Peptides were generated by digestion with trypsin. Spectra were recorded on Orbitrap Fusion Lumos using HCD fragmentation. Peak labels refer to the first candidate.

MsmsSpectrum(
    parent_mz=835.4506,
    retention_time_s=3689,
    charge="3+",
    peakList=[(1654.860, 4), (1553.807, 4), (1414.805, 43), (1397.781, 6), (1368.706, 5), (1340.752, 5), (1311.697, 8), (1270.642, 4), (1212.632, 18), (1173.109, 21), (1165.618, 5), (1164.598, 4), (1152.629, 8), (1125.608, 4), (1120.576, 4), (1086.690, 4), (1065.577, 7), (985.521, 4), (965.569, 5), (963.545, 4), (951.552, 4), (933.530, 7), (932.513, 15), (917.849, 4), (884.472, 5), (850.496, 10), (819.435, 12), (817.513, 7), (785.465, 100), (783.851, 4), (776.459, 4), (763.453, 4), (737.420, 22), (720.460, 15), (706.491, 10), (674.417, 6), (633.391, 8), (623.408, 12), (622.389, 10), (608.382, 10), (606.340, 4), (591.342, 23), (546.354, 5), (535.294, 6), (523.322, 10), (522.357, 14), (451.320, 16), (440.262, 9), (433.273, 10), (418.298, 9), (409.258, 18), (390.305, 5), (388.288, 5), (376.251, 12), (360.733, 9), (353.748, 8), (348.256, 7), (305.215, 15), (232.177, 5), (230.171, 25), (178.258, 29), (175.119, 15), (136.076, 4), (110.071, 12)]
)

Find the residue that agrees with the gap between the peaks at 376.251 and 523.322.
The separation is 147.071, consistent with phenylalanine (F) at residue mass 147.068.

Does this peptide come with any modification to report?
Reportable modification: yes; a TMTpro tag on the N-terminus, carbamidomethylation on C11 and a TMTpro tag on K16.

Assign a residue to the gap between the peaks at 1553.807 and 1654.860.
The separation is 101.053, consistent with threonine (T) at residue mass 101.048.

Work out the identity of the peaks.
y1 +R 175.119, y3 +VK[TMTpro] 706.491, y3^2 353.748, y6 +SGD 965.569, y7 +C[Carbamidomethyl] 1125.608, y8 +S 1212.632, y9 +V 1311.697, y11 +NQ 1553.807, y12 +T 1654.860, y13^2 +L 884.472, b1 +[TMTpro]-A 376.251, b2 +F 523.322, b3 +V 622.389, b4 +D 737.420, b5 +L 850.496, b6 +T 951.552, b7 +N 1065.577, b16^2 1165.618, b6-18 933.530, a1 348.256, intact tag 305.215

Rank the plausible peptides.
[TMTpro]-AFVDLTNQVSC[Carbamidomethyl]SGDVK[TMTpro]R [almost certain, 99%]

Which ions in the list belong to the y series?
y1, y3, y6, y7, y8, y9, y11, y12 and y13.

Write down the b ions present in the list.
b1, b2, b3, b4, b5, b6, b7 and b16.